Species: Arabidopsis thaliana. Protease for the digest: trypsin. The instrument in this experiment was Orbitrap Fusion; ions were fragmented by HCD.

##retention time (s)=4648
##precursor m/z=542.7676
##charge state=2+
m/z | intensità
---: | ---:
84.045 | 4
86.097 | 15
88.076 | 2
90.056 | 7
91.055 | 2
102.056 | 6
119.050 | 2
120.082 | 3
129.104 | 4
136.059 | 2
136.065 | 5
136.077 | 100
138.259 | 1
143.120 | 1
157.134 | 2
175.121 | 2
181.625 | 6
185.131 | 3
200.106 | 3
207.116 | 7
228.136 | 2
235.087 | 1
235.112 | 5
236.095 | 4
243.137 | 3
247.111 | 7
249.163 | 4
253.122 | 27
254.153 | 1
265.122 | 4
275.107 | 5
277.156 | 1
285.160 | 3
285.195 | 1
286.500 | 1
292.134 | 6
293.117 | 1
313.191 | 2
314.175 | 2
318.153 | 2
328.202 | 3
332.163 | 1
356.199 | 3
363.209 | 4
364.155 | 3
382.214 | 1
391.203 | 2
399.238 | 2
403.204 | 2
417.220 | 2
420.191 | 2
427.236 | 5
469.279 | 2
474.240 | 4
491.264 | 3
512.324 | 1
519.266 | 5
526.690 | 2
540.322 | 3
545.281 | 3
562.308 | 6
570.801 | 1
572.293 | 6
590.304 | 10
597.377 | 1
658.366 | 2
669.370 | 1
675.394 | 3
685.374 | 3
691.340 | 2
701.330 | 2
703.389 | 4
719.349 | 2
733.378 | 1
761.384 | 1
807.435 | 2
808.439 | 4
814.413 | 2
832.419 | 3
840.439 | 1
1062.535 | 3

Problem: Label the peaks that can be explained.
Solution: 84.05 imm E-18; 86.10 imm L/I; 90.06 y1; 102.06 imm E; 136.08 imm Y; 157.13 AI-28 internal; 185.13 AI internal; 200.11 GAA internal; 207.12 a2; 228.14 AGV internal; 235.11 b2; 243.14 IE internal; 253.12 y2; 265.12 EY-28 internal; 275.11 EY-18 internal; 285.16 AGVG internal; 292.13 b3; 293.12 EY internal; 313.19 GAAI internal; 314.18 AIE internal; 363.21 a4; 364.16 y3-18; 391.20 b4; 519.27 b6; 562.31 a7; 572.29 b7-18; 590.30 b7; 675.39 a8; 685.37 b8-18; 703.39 b8

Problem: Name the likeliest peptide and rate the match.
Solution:
1) YAGVGAAIEYA (prob. 99%)

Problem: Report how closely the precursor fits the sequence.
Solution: theoretical_mz=542.7691; error=-2.8 ppm.

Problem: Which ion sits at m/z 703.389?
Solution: m/z 703.389 represents b8, namely the first 8 residues (YAGVGAAI), charge 1+.

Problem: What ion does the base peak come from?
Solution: mz=136.077; ion=imm Y; description=the immonium ion of tyrosine